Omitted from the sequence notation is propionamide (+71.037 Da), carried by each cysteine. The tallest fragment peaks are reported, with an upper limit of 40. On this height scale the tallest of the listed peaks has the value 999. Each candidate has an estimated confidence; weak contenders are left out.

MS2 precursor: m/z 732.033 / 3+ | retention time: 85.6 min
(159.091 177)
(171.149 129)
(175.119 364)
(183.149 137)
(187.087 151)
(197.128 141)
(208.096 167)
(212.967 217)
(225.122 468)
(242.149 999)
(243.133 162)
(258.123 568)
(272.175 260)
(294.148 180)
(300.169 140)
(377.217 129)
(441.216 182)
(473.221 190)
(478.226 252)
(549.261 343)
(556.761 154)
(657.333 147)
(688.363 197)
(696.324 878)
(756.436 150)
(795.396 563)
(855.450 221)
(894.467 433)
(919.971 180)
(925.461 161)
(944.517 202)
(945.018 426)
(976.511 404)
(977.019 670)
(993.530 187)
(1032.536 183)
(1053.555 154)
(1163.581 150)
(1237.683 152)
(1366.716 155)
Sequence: AWITNAWEASAVVVFASTDR [fairly high, 90%]
Modifications: none
Elemental formula: C100H148N26O30
Theoretical neutral mass: 2193.0855 Da
Matched intensity: 39%
Stretches of unproven order: A1-W2, I3-A6, W7-A11, S17-D19
Annotation: 175.12 -> y1, 478.23 -> y4, 549.26 -> y5, 696.32 -> y6, 795.40 -> y7, 894.47 -> y8, 993.53 -> y9, 258.12 -> b2, 657.33 -> b6, 976.51 -> y9-NH3, 159.09 -> Imm-W

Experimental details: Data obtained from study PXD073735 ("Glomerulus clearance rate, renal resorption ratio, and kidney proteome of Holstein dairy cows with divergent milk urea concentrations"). Sample from Bos taurus. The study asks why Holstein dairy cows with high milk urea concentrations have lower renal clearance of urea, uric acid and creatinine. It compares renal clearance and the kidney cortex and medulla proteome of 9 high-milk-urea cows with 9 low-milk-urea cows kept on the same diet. The sample: strain: German Holstein; material: kidney cortex and medulla; medium: total mixed ration, 15% crude protein. Digestion protease: trypsin. What were the spectra measured on? Q Exactive HF.